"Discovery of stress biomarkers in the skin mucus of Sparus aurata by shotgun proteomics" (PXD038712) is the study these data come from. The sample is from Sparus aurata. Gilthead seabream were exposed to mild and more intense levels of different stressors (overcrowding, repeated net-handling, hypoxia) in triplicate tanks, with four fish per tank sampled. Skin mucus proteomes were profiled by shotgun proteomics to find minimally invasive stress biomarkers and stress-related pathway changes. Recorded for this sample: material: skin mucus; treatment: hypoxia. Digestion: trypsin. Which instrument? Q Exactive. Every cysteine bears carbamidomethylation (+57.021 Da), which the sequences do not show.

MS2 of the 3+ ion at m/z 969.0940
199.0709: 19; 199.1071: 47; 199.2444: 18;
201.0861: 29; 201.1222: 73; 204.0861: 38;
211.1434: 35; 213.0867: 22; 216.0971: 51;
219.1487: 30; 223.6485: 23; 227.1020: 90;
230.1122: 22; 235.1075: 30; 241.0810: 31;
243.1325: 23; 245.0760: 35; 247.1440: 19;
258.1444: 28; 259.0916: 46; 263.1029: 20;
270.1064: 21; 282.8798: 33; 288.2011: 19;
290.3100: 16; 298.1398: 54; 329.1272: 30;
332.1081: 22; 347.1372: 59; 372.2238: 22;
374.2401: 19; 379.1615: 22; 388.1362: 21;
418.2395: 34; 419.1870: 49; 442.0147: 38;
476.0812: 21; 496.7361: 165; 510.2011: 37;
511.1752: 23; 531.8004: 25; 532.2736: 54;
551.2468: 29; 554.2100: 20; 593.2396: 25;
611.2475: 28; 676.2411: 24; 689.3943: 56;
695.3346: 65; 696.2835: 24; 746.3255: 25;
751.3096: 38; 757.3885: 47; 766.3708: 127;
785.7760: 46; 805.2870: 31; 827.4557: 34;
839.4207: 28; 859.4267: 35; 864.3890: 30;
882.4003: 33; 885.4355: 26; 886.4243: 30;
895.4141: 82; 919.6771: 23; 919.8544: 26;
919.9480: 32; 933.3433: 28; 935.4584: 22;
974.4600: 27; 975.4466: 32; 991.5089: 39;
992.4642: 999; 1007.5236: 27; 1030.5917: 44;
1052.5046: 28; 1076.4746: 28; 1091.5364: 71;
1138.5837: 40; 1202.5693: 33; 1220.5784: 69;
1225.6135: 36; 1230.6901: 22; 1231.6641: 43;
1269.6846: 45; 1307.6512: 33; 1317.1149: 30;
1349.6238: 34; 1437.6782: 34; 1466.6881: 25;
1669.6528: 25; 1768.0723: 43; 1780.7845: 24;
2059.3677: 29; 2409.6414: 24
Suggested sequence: MSQYTASLQNTSDEEEVPEAYLRED
Reliability: 0.99
Other candidates: -
Modified residues: none
Elemental formula: C121H185N31O50S
Bonds covered: 13 of 24
Protein match: Direct IAP-binding protein with low pI (LOC115566482, A0A671YJA3)
Protein's organism: Sparus aurata
Order not fixed by the main ion series: M1-Q3, A6-L8, Q9-E14, R23-D25
Labelled peaks:
y3 419.1870
y4 532.2736
y5 695.3346
y6 766.3708
y7 895.4141
y8 992.4642
y8(2+) 496.7361
y9 1091.5364
y10 1220.5784
y11 1349.6238
b3 347.1372
b4 510.2011
b5 611.2475
b8 882.4003
y2-H2O 245.0760
y8-H2O 974.4600
y8-NH3 975.4466
y10-H2O 1202.5693
b3-H2O 329.1272
b5-H2O 593.2396
b7-H2O 751.3096
b8-H2O 864.3890
int. PE-CO 199.1071
int. EA 201.0861
int. SL 201.1222
int. SQ 216.0971
int. PE 227.1020
int. AY 235.1075
int. EE-H2O 241.0810
int. EE 259.0916
int. PEA 298.1398
int. SDE 332.1081
int. SQY 379.1615
int. EEE 388.1362